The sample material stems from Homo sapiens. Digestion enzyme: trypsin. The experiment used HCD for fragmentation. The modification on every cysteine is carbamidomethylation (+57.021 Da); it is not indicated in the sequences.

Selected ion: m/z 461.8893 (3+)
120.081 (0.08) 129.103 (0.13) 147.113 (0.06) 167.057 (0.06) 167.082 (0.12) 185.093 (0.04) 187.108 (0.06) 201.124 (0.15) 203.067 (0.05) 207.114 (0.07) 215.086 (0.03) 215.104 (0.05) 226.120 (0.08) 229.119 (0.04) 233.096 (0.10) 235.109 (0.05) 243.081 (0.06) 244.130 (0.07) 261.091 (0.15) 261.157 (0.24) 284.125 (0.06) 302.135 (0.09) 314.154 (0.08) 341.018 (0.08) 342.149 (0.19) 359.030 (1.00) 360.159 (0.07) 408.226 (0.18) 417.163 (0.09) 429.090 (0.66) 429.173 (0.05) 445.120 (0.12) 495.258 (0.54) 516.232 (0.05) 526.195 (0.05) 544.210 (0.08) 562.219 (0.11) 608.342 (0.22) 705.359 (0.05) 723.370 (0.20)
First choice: EMVSDVDLSFNK
How sure: very high
Modified residues: none
Elemental formula: C59H94N14O22S
Mass error: +5.3 ppm
Explained intensity: 57%
Species: Homo sapiens
Observed mass: 1382.646 Da
Stretches of unproven order: E1-M2, S4-D5
Annotation: 147.113 = y1 +K, 261.157 = y2 +N, 408.226 = y3 +F, 495.258 = y4 +S, 608.342 = y5 +L, 723.370 = y6 +D, 261.091 = b2 +EM, 360.159 = b3 +V, 562.219 = b5 +SD, 129.103 = y1-H2O, 244.130 = y2-NH3, 705.359 = y6-H2O, 243.081 = b2-H2O, 342.149 = b3-H2O, 544.210 = b5-H2O, 233.096 = a2, 187.108 = VS internal, 201.124 = LS internal, 203.067 = SD internal, 207.114 = SF-CO internal, 215.104 = DV internal, 229.119 = DL internal, 235.109 = SF internal, 284.125 = VSD-H2O internal, 302.135 = VSD internal, 417.163 = SDVD internal, 120.081 = immonium F